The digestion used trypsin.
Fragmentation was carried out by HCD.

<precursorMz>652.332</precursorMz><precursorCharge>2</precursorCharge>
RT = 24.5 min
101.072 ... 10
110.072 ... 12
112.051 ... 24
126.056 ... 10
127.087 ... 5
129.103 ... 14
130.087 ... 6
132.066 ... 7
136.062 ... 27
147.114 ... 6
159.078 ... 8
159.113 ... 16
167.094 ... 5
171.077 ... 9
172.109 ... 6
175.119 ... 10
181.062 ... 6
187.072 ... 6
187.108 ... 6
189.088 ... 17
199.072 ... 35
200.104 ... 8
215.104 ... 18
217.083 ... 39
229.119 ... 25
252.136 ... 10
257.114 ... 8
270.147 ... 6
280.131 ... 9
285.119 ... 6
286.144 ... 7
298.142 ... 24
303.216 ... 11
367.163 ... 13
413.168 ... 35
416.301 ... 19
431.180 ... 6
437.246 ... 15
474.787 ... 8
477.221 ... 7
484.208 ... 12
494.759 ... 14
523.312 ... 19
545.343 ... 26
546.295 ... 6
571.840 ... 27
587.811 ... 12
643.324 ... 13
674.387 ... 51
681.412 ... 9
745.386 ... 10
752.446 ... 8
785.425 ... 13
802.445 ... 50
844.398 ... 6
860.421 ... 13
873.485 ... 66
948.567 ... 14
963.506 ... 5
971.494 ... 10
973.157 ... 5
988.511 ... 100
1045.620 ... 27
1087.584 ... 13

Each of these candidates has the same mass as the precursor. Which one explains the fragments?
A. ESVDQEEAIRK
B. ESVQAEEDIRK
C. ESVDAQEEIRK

It's C: ESVDAQEEIRK. The b and y ions that match come to 11 for A, 8 for B and 14 for C.

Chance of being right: 0.99
Fragment ions:
101.072 → Imm-Q
129.103 → y1-H2O
130.087 → y1-NH3
147.114 → y1
159.078 → int. DA-CO
159.113 → int. SV-CO
172.109 → int. AQ-CO
187.072 → int. DA
187.108 → int. SV
189.088 → a2
199.072 → b2-H2O
200.104 → int. AQ
215.104 → int. VD
217.083 → b2
286.144 → int. VDA
298.142 → b3-H2O
303.216 → y2
413.168 → b4-H2O
416.301 → y3
431.180 → b4
437.246 → y7²⁺
484.208 → b5-H2O
494.759 → y8²⁺
545.343 → y4
587.811 → y10²⁺
643.324 → p-H2O²⁺
674.387 → y5
785.425 → y6-NH3
802.445 → y6
873.485 → y7
971.494 → y8-NH3
988.511 → y8
1087.584 → y9